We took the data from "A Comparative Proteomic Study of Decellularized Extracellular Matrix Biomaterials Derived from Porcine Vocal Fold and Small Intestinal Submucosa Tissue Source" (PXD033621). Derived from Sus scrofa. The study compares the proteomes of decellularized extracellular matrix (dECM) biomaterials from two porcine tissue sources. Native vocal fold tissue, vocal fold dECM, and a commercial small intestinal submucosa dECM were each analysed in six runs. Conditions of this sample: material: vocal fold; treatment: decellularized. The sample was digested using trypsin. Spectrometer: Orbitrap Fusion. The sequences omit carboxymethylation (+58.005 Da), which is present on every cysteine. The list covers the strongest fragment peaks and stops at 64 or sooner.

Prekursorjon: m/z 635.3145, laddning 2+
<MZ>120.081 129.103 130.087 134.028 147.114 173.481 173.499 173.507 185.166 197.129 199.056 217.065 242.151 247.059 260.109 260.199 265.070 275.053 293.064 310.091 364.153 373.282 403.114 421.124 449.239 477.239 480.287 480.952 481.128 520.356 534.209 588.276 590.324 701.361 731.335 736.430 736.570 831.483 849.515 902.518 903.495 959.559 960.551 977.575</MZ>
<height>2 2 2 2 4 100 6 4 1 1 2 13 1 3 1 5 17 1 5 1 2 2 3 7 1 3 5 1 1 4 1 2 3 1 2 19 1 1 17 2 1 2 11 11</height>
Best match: CMQLTDFILK - very strong, 99%
Mods: only the fixed ones; Formula: C56H92N12O17S2; Calculated monoisotopic mass: 1268.6145 Da; Explained intensity: 46%; Bonds covered: 7 of 9; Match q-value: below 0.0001; Observed mass: 1268.614 Da; Stretches of unproven order: C1-M2, T5-D6
Explained peaks:
- y1, 147.114
- y2, 260.199
- y3, 373.282
- y4, 520.356
- y6, 736.430
- y7, 849.515
- y8, 977.575
- b2, 293.064
- b3, 421.124
- b4, 534.209
- y1-H2O, 129.103
- y1-NH3, 130.087
- y8-H2O, 959.559
- y8-NH3, 960.551
- y8-H2O^2+, 480.287
- b2-H2O, 275.053
- b3-H2O, 403.114
- a1, 134.028
- a2, 265.070
- int(QL), 242.151
- int(MQ), 260.109
- int(TDF), 364.153
- int(LTDF), 477.239
- F immonium, 120.081